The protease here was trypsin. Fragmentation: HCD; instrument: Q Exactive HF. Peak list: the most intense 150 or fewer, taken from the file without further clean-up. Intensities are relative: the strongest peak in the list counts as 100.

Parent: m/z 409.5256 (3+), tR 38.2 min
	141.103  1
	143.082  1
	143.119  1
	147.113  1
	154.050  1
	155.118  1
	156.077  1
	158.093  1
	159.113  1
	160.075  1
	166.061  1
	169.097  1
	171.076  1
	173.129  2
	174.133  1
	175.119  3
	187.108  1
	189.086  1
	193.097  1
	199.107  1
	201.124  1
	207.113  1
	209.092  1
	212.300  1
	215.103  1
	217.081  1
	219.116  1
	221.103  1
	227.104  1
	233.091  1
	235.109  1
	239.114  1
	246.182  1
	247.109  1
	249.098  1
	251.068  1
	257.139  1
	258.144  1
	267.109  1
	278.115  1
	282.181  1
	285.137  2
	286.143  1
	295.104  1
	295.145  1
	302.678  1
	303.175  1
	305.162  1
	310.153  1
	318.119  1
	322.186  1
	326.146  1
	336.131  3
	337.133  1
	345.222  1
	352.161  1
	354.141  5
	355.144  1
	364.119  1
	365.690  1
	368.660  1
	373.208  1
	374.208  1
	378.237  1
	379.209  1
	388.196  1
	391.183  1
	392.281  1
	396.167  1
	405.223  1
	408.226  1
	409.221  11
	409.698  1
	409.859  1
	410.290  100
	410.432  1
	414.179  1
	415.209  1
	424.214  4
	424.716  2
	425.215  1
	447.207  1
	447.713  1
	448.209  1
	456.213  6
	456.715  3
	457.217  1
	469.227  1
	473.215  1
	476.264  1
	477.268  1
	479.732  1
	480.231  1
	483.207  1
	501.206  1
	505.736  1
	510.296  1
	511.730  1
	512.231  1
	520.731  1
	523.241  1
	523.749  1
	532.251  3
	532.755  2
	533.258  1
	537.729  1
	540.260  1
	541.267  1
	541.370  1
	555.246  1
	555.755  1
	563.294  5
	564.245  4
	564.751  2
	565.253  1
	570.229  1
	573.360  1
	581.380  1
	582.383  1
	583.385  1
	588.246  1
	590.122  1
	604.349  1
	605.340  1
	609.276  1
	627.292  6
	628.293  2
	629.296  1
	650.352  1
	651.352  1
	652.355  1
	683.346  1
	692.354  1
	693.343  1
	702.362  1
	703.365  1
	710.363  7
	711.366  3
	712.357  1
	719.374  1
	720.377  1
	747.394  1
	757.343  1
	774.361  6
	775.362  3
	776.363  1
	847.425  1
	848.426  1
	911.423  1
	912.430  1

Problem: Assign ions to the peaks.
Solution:
ion	m/z
y(1) +R	175.119
y(2) +F	322.186
y(3) +M(ox)	469.227
y(4) +A	540.260
y(5) +S	627.292
y(6) +F	774.361
y(7) +H	911.423
y(7)++	456.213
y(8)++ +E	520.731
y(9)++ +S	564.245
b(2) +VS	187.108
b(4)++ +EH	227.104
y(1)-NH3	158.093
y(2)-NH3	305.162
y(3)-CH4SO	405.223
y(4)-CH4SO	476.264
y(4)-NH3	523.241
y(5)-CH4SO	563.294
y(5)-H2O	609.276
y(6)-CH4SO	710.363
y(6)-NH3	757.343
y(7)-CH4SO	847.425
y(7)-CH4SO++	424.214
y(7)-H2O++	447.207
y(8)-H2O++	511.730
y(9)-CH4SO++	532.251
y(9)-H2O++	555.246
b(2)-H2O	169.097
a(2)	159.113
precursor-CH4SO+++	388.196
internal SEH-H2O	336.131
internal SEH	354.141
internal EHF-H2O	396.167
internal EHF	414.179
internal SEHF	501.206
internal SEH-H2O 13C	337.133
internal SEH 13C	355.144
y(7)-CH4SO++ 13C	424.716
y(7)-CH4SO++ 13C2	425.215
y(7)-H2O++ 13C	447.713
y(7)++ 13C	456.715
y(7)++ 13C2	457.217
y(4)-CH4SO 13C	477.268
y(8)-H2O++ 13C	512.231
y(9)-CH4SO++ 13C	532.755
y(9)-CH4SO++ 13C2	533.258
y(4) 13C	541.267
y(9)++ 13C	564.751
y(9)++ 13C2	565.253
y(5) 13C	628.293
y(5) 13C2	629.296
y(6)-CH4SO 13C	711.366
y(6) 13C	775.362
y(6) 13C2	776.363
y(7)-CH4SO 13C	848.426
y(7) 13C	912.430

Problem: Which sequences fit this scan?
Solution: VSEHFSAM(ox)FR
Certainty: 0.99

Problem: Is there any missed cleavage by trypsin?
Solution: None present.